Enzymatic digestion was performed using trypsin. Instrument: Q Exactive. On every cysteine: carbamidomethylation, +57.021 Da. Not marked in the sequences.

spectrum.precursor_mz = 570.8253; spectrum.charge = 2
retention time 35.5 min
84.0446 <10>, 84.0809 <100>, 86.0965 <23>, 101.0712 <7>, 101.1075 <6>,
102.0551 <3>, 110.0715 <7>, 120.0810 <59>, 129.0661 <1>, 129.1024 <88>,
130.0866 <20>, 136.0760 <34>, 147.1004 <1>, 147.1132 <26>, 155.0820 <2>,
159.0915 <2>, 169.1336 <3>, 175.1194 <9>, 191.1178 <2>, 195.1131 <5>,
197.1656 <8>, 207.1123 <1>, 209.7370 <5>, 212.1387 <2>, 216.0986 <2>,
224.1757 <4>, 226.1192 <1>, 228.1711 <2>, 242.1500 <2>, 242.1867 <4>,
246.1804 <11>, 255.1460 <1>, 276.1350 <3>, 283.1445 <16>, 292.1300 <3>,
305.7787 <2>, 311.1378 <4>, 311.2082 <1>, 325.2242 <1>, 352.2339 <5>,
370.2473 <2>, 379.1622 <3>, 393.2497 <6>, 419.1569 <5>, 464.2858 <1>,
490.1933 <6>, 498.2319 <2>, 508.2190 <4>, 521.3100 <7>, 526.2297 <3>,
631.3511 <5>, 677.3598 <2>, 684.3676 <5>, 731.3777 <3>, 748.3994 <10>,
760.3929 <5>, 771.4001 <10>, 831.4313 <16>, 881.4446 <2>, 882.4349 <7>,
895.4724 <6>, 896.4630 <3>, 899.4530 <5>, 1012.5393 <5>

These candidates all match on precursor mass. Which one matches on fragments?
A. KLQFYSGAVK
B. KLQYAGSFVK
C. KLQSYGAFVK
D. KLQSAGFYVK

The peptide is KLQSYGAFVK (C). Counting the matched b and y ions gives 8 for A, 10 for B, 14 for C and 9 for D.

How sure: very strong
What each peak is: [(147.1132, "y1 +K"), (246.1804, "y2 +V"), (393.2497, "y3 +F"), (464.2858, "y4 +A"), (521.3100, "y5 +G"), (684.3676, "y6 +Y"), (771.4001, "y7 +S"), (899.4530, "y8 +Q"), (1012.5393, "y9 +L"), (242.1867, "b2 +KL"), (370.2473, "b3 +Q"), (677.3598, "b6 +SYG"), (748.3994, "b7 +A"), (895.4724, "b8 +F"), (129.1024, "y1-H2O"), (130.0866, "y1-NH3"), (228.1711, "y2-H2O"), (881.4446, "y8-H2O"), (882.4349, "y8-NH3"), (224.1757, "b2-H2O"), (352.2339, "b3-H2O"), (731.3777, "b7-NH3"), (101.1075, "a1"), (129.0661, "int GA"), (216.0986, "int QS"), (242.1500, "int LQ"), (276.1350, "int GAF"), (292.1300, "int YGA"), (379.1622, "int QSY"), (84.0446, "imm Q-NH3"), (84.0809, "imm K-NH3"), (86.0965, "imm L/I"), (101.0712, "imm Q"), (120.0810, "imm F"), (136.0760, "imm Y")]